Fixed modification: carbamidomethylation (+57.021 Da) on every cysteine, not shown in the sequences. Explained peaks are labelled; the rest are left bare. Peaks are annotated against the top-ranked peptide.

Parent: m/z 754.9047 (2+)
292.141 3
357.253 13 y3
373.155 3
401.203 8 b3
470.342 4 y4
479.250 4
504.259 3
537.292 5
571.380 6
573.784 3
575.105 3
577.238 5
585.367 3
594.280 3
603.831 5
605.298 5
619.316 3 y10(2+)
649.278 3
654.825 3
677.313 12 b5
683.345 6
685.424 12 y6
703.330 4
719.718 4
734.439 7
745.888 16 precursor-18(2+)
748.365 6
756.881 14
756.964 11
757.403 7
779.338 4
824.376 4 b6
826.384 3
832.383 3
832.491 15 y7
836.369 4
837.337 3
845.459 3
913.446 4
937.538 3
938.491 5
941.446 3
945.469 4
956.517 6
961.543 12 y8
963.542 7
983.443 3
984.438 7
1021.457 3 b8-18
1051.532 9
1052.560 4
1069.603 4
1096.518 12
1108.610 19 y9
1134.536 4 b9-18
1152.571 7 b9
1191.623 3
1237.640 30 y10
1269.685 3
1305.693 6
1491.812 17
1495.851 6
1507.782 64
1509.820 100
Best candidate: GK[hydroxyisobutyryl]EFEFSQLPLK
Match probability: 0.90
Chemical formula: C71H109N15O21; Calculated monoisotopic mass: 1507.7922 Da; Backbone bonds with an ion: 7 of 11; Protein match: Signal recognition particle receptor subunit beta (Srprb, P47758); Position in protein: 227-238; Taxon: Mus musculus; Neutral mass: 1507.795 Da

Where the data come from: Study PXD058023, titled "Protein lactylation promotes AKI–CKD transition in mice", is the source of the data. Taxon: Mus musculus. Recorded for this sample: material: kidney. Proteolysis was carried out with trypsin. Analysis was carried out on timsTOF Pro. The software merged each recognised isotope cluster into one peak at charge 1.